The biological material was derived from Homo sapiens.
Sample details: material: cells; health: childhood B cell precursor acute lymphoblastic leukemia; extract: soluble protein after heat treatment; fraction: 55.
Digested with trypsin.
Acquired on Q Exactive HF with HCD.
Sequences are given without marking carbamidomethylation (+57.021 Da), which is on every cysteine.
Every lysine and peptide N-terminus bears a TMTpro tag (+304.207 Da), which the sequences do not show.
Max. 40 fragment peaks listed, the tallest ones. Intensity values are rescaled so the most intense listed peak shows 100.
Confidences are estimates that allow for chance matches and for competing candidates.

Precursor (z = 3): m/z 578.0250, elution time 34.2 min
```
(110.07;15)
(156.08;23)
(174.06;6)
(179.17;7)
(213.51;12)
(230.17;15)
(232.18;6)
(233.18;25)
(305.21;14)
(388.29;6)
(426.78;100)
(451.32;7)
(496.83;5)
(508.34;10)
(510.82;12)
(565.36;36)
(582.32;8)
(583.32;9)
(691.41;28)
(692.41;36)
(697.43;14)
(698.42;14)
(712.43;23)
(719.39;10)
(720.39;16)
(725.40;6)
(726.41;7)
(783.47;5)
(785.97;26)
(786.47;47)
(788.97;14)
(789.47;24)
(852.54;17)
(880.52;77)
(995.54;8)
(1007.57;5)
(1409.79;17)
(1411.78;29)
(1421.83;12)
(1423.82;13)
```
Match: KDPAFGGK
Confidence: 0.99
Modified residues: only the fixed ones | Elemental formula: C61[13C]21H133N13[15N]6O20 | Calculated monoisotopic mass: 1731.0501 Da | Bond coverage: 6 of 7 | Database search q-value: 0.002 | Protein: Nuclear receptor corepressor 1 (NCOR1, O75376) | Residues: 145-152 | Observed mass: 1731.053 Da | Residues whose order the peaks leave open: K1-D2
Peak labels:
ion	m/z
tag ion	305.21
b2++	426.78
y1	451.32
y2	508.34
b4++	510.82
y3	565.36
y4	712.43
y5	783.47
b2	852.54
y6	880.52